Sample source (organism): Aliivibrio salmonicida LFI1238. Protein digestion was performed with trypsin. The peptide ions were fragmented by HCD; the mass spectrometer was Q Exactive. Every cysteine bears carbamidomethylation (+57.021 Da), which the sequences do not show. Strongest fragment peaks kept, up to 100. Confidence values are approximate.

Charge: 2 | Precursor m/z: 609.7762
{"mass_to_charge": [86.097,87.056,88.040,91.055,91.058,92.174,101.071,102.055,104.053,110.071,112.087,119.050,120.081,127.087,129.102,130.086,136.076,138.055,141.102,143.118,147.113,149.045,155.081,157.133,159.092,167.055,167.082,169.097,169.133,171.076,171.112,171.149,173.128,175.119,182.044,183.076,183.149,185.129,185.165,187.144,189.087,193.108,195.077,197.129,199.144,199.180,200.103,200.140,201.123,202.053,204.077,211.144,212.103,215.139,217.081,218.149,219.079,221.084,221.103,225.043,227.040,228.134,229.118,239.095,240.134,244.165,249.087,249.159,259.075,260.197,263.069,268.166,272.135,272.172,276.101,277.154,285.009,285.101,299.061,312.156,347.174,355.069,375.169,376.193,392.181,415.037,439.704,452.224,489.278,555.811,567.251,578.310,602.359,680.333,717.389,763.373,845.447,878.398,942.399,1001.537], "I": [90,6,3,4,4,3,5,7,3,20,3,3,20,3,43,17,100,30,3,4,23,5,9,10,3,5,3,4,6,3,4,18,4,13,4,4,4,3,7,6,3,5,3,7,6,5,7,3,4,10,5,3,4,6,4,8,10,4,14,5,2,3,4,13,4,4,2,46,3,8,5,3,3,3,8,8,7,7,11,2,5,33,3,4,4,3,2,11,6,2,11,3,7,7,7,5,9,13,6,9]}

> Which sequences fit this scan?
YLDM[Oxidation]LDYNR 0.99

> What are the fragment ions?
{"imm L/I": 86.097, "imm N": 87.056, "imm D": 88.040, "imm M": 104.053, "imm R-NH3": 112.087, "imm Y": 136.076, "y1": 175.119, "a2": 249.159, "y2-NH3": 272.135, "b2": 277.154, "b3": 392.181, "y3": 452.224, "y4": 567.251, "y5": 680.333, "y6-CH4SO": 763.373, "y7-CH4SO": 878.398, "y7": 942.399}

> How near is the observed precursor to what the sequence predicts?
Expected m/z 609.7766; deviation -0.7 ppm.

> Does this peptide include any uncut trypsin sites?
None were missed.

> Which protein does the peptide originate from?
Tail-specific protease (prc, B6ELC6), residues 79 to 87.

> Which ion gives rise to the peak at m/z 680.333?
Peak at m/z 680.333, assigned y5: the last 5 residues (LDYNR), charge 1+.